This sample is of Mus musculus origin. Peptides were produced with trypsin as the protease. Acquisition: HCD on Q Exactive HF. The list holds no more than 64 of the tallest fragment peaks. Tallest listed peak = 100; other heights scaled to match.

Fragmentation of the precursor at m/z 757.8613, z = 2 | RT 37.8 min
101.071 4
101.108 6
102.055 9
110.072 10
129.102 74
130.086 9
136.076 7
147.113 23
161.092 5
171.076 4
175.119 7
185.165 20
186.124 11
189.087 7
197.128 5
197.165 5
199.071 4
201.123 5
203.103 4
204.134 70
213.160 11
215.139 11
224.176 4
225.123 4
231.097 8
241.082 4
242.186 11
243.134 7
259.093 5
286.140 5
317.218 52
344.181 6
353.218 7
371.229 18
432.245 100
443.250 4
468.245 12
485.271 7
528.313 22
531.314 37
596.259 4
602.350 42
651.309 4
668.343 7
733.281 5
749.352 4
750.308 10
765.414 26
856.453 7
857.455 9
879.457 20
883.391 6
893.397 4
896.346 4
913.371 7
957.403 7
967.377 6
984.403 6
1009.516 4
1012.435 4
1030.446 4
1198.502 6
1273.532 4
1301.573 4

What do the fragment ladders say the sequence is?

The 2+ precursor at m/z 757.8613 corresponds to a neutral mass of 1513.708 Da.

y ladder (C-terminus first), start = water + proton (19.018):
y1 147.113: +128.095 = K
y2 204.134: +57.021 = G
y3 317.218: +113.084 = L/I
y4 432.245: +115.027 = D
y5 531.314: +99.069 = V
y6 602.350: +71.036 = A
y7 765.414: +163.064 = Y
y8 879.457: +114.043 = N
y9 1030.446: +150.989 = C(+47.98)
y11 1273.532: +243.086 = possibly D + Q, or E + N, or G + W
MH+ exceeds the last y ion by 241.18, corresponding to possibly K + L/I

b ladder from the N-terminus, baseline proton = 1.007:
b2 242.186: +241.179 = possibly K + L/I
b3 371.229: +129.043 = E
b4 485.271: +114.042 = N
b? 750.308: +265.037 = residues left unassigned
b? 913.371: +163.063 = Y
b? 984.403: +71.032 = A
b? 1198.502: +214.099 = possibly D + V
Gap between the last b ion and the whole peptide (MH+, less water): 298.20 = residues left unassigned

Sequence with mass gaps: <241.179>ENC(+47.98)NYAVDLGK. L stands for leucine or isoleucine, which have the same mass.

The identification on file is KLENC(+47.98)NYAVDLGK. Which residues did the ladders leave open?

KL accounts for the 241.179 gap (calc. 241.179).
Whole peptide: calculated 1513.708 Da, measured 1513.708.

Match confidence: 90%
Interpreted peaks: y1 +K at 147.113 | y2 +G at 204.134 | y3 +L at 317.218 | y4 +D at 432.245 | y5 +V at 531.314 | y6 +A at 602.350 | y7 +Y at 765.414 | y8 +N at 879.457 | y9 +C(+47.98) at 1030.446 | y11 +EN at 1273.532 | b2 +KL at 242.186 | b3 +E at 371.229 | b4 +N at 485.271 | b6 +C(+47.98)N at 750.308 | b7 +Y at 913.371 | b8 +A at 984.403 | b10 +VD at 1198.502 | y1-H2O at 129.102 | y1-NH3 at 130.086 | y2-H2O at 186.124 | y9-H2O at 1012.435 | b2-H2O at 224.176 | b3-H2O at 353.218 | b4-NH3 at 468.245 | b6-NH3 at 733.281 | b7-NH3 at 896.346 | b8-NH3 at 967.377 | a1 at 101.108 | precursor-NH3^2 at 749.352 | int. LE-CO at 215.139 | int. LE-H2O at 225.123 | int. LE at 243.134 | int. AVD at 286.140 | immonium E at 102.055 | immonium Y at 136.076